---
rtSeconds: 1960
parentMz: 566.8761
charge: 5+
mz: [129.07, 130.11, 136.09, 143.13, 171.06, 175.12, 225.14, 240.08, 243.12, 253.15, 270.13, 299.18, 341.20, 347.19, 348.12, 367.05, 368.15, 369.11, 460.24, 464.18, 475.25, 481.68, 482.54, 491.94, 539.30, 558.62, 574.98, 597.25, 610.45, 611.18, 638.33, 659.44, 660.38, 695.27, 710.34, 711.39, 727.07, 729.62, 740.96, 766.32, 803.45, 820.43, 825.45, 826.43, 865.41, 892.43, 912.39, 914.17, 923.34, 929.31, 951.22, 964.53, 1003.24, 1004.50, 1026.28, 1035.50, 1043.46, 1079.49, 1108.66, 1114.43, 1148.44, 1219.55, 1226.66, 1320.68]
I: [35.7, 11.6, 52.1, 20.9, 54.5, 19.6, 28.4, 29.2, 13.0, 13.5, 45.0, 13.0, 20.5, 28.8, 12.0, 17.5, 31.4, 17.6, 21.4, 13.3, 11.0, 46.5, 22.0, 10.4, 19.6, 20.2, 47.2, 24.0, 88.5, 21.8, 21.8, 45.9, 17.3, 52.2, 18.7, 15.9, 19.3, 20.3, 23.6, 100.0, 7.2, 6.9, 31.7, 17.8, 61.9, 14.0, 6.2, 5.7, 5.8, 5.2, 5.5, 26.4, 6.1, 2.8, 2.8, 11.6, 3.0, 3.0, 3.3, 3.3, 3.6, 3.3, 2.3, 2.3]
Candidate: QQQLEAENHEQYIAADHDLHIATR (0.90)
Calculated mass: 2829.3430 Da | Matched intensity: 43% | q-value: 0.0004 | Measured neutral mass: 2829.344 Da | Residues whose order the peaks leave open: Q3-I13, A22-T23
Annotation: 129.07 b2²⁺ | 136.09 Imm-Y | 175.12 y1 | 240.08 b2-NH3 | 299.18 y5²⁺ | 347.19 y3 | 367.05 b3-H2O | 368.15 b3-NH3 | 460.24 y4 | 481.68 y8²⁺ | 539.30 y9²⁺ | 574.98 y10²⁺ | 597.25 y5 | 610.45 y11²⁺ | 710.34 y6 | 740.96 b12-H2O²⁺ | 803.45 y14-H2O²⁺ | 825.45 y7 | 826.43 y7 iso1 | 923.34 b8-H2O | 1108.66 b19-H2O²⁺ | 1148.44 y10 | 1219.55 y11

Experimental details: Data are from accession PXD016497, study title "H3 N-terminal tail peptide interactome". Sample origin: Xenopus laevis. The sample: material: egg extract; extract: biotinylated H3.3 N-terminal tail peptide pull-down, streptavidin beads. Digestion of the proteins employed trypsin. The instrument in this experiment was Orbitrap Fusion; ions were fragmented by HCD. Expect fragment mass errors of up to 0.5 m/z.